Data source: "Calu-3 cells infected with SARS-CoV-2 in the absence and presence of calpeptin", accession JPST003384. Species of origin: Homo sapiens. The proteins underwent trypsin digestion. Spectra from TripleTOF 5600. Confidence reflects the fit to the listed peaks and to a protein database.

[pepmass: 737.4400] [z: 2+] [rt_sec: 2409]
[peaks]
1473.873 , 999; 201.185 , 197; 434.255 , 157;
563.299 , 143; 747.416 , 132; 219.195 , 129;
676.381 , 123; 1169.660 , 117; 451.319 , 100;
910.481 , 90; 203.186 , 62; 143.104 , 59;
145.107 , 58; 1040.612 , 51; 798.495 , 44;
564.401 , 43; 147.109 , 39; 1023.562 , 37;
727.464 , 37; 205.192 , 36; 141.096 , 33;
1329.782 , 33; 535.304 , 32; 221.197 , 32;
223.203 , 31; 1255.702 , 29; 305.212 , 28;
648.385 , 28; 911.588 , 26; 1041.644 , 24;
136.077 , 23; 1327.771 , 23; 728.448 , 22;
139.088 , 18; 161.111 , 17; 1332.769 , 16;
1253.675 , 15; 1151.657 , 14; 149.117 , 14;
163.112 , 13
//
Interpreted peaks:
- y1 +K[+304.2054], 451.32
- y2 +L, 564.40
- y3 +Y, 727.46
- y4 +A, 798.50
- y5 +L, 911.59
- b1 +[+304.2054]-E, 434.26
- b2 +E, 563.30
- b3 +L, 676.38
- b4 +A, 747.42
- b5 +Y, 910.48
- b6 +L, 1023.56
- a2, 535.30
- a3, 648.39
- prec, 1473.87
- imm. Y, 136.08
- cleaved tag, 305.21
Match: [+304.2054]-EELAYLK[+304.2054], probability 99%
Modified residues: an iTRAQ 8-plex tag on the N-terminus and an iTRAQ 8-plex tag on K7
Molecular formula: C54[13C]14H112N14[15N]2O19
Precursor error: -3.1 ppm
Cleavages seen: 6 of 6
Residues the ladder does not order: none